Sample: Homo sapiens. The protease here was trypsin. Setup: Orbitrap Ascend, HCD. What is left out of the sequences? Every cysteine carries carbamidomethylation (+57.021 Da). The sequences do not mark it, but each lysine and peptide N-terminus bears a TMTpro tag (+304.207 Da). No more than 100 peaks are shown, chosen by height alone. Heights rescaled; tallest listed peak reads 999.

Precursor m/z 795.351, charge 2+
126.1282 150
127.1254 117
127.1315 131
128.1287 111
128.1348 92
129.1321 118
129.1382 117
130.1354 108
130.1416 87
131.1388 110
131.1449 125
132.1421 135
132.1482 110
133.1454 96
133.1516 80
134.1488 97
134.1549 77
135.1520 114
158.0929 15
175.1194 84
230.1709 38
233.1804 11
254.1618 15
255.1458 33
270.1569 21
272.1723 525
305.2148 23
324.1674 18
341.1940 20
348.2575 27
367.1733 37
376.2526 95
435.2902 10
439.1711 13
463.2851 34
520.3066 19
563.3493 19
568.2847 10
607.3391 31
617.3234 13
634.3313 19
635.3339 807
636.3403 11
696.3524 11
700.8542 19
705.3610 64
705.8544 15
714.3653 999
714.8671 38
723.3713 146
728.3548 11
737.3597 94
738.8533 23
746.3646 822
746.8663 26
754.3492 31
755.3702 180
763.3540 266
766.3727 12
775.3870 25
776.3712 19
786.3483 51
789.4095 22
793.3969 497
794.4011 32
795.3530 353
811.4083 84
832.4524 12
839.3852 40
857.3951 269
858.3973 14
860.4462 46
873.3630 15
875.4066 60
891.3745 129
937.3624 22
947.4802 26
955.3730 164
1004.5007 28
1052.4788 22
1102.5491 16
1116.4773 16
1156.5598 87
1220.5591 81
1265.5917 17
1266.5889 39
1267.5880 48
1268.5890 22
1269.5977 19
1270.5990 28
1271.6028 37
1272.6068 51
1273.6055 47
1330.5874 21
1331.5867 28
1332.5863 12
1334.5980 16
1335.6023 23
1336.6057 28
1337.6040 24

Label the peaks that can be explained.
- 175.1194: y1 +R
- 272.1723: y2 +P
- 439.1711: y3 +S[Phospho]
- 955.3730: y9
- 376.2526: b1 +A
- 463.2851: b2 +S
- 520.3066: b3 +G
- 635.3339: b4 +D
- 789.4095: b6 +PG
- 860.4462: b7 +A
- 947.4802: b8 +S
- 1004.5007: b9 +G
- 158.0929: y1-NH3
- 254.1618: y2-H2O
- 255.1458: y2-NH3
- 341.1940: y3-H3PO4
- 857.3951: y9-H3PO4
- 891.3745: y9-CH4SO
- 937.3624: y9-H2O
- 1116.4773: y12-H3PO4
- 617.3234: b4-H2O
- 1220.5591: b11-H3PO4
- 348.2575: a1
- 435.2902: a2
- 607.3391: a4
- 832.4524: a7
- 746.3646: precursor-H3PO4 2+
- 763.3540: precursor-CH4SO 2+
- 786.3483: precursor-H2O 2+
- 795.3530: precursor 2+
- 305.2148: tag ion
- 126.1282: tag reporter
- 127.1254: tag reporter
- 127.1315: tag reporter
- 128.1287: tag reporter
- 128.1348: tag reporter
- 129.1321: tag reporter
- 129.1382: tag reporter
- 130.1354: tag reporter
- 130.1416: tag reporter
- 131.1388: tag reporter
- 131.1449: tag reporter
- 132.1421: tag reporter
- 132.1482: tag reporter
- 133.1454: tag reporter
- 133.1516: tag reporter
- 134.1488: tag reporter
- 134.1549: tag reporter
- 135.1520: tag reporter
- 636.3403: b4 iso1
- 746.8663: precursor-H3PO4 2+ iso1
- 858.3973: y9-H3PO4 iso1

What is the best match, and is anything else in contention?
{"ASGDPGASGM[Oxidation]S[Phospho]PR": "almost certain, 99%"}